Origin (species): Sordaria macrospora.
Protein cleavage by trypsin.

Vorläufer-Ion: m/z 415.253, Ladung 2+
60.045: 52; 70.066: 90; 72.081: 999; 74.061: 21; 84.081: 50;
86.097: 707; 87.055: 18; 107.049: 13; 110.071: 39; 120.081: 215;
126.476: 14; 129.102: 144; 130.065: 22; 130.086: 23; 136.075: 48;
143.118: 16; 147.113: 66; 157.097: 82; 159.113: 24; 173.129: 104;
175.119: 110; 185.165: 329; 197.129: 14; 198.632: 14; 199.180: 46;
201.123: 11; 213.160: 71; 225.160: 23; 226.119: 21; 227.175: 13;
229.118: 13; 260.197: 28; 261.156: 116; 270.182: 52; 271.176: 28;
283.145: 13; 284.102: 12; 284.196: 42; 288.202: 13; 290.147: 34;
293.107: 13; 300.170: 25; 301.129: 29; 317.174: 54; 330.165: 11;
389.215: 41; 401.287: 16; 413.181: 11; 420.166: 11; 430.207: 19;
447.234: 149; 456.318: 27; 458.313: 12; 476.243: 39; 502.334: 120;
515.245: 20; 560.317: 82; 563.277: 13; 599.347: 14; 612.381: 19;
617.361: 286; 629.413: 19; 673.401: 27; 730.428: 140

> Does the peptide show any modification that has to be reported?
Negative.

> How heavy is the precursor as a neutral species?
Mass (neutral) 828.491 Da, computed as (m/z − 1.00728) × 2.

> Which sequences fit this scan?
VGLIWNK
Confidence: strong
Also possible: none in contention

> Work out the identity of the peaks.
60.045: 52 [unassigned]; 70.066: 90 [unassigned]; 72.081: 999 [immonium V]; 74.061: 21 [unassigned]; 84.081: 50 [immonium K-NH3];
86.097: 707 [immonium L/I]; 87.055: 18 [immonium N]; 107.049: 13 [unassigned]; 110.071: 39 [unassigned]; 120.081: 215 [unassigned];
126.476: 14 [unassigned]; 129.102: 144 [a2]; 130.065: 22 [unassigned]; 130.086: 23 [y1-NH3]; 136.075: 48 [unassigned];
143.118: 16 [unassigned]; 147.113: 66 [y1]; 157.097: 82 [b2]; 159.113: 24 [unassigned]; 173.129: 104 [unassigned];
175.119: 110 [unassigned]; 185.165: 329 [unassigned]; 197.129: 14 [unassigned]; 198.632: 14 [unassigned]; 199.180: 46 [int. LI-CO];
201.123: 11 [unassigned]; 213.160: 71 [unassigned]; 225.160: 23 [unassigned]; 226.119: 21 [unassigned]; 227.175: 13 [int. LI];
229.118: 13 [unassigned]; 260.197: 28 [unassigned]; 261.156: 116 [y2]; 270.182: 52 [b3]; 271.176: 28 [unassigned];
283.145: 13 [unassigned]; 284.102: 12 [unassigned]; 284.196: 42 [int. GLI]; 288.202: 13 [unassigned]; 290.147: 34 [unassigned];
293.107: 13 [unassigned]; 300.170: 25 [int. IW]; 301.129: 29 [int. WN]; 317.174: 54 [unassigned]; 330.165: 11 [unassigned];
389.215: 41 [unassigned]; 401.287: 16 [unassigned]; 413.181: 11 [unassigned]; 420.166: 11 [unassigned]; 430.207: 19 [y3-NH3];
447.234: 149 [y3]; 456.318: 27 [unassigned]; 458.313: 12 [unassigned]; 476.243: 39 [unassigned]; 502.334: 120 [unassigned];
515.245: 20 [unassigned]; 560.317: 82 [y4]; 563.277: 13 [unassigned]; 599.347: 14 [unassigned]; 612.381: 19 [unassigned];
617.361: 286 [unassigned]; 629.413: 19 [unassigned]; 673.401: 27 [y5]; 730.428: 140 [y6]

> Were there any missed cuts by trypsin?
No missed sites.

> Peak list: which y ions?
y1, y2, y3, y4, y5 and y6.

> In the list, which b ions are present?
b2 and b3.